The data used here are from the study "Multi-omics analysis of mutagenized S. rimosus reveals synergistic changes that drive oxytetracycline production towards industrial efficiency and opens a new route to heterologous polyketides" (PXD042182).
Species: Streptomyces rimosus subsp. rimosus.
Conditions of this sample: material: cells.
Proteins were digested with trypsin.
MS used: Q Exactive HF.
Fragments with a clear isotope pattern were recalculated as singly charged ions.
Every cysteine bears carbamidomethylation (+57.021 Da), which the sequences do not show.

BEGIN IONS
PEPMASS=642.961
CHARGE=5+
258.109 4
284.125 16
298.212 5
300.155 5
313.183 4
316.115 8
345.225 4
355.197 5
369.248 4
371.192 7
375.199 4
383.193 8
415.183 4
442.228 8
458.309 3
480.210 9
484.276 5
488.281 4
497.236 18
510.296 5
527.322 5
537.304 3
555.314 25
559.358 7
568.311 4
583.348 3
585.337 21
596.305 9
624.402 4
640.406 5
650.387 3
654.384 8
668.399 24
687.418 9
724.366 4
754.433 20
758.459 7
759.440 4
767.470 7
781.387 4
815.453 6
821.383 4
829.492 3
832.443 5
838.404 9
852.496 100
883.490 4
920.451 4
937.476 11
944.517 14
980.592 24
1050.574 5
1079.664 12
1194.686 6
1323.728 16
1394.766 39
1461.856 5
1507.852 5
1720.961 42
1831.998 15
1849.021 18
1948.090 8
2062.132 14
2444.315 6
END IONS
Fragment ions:
int AGE: 258.109
int PDA: 284.125
b3: 298.212
int GEL: 300.155
int AED: 316.115
b4: 369.248
int LAGE: 371.192
y3: 375.199
int VPDA: 383.193
int AEDV: 415.183
y4: 488.281
int PDAVN: 497.236
a6: 527.322
b6-18: 537.304
b6: 555.314
y5-17: 568.311
y5: 585.337
int PDAVNV: 596.305
a7: 640.406
b7-18: 650.387
b7: 668.399
y14(2+): 754.433
b8: 767.470
y8: 852.496
y9: 980.592
y10: 1079.664
y11: 1194.686
y12: 1323.728
y13: 1394.766
y14: 1507.852
y17: 1720.961
y18-17: 1831.998
y18: 1849.021
y19: 1948.090
y20: 2062.132
y24: 2444.315
Assignment: LALAGELVPDAVNVQGGVIAEDVKPGLPLAER 99%
PTMs: none; Formula: C143H240N38O45; Calculated monoisotopic mass: 3209.7660 Da; Intensity explained: 76%; Cleavages seen: 19 of 31; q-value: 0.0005; Species: Streptomyces rimosus; Observed mass: 3209.769 Da; Order taken from the database: L1-L3, G5-E6, P9-V12, G16-V18, P25-L27, A30-R32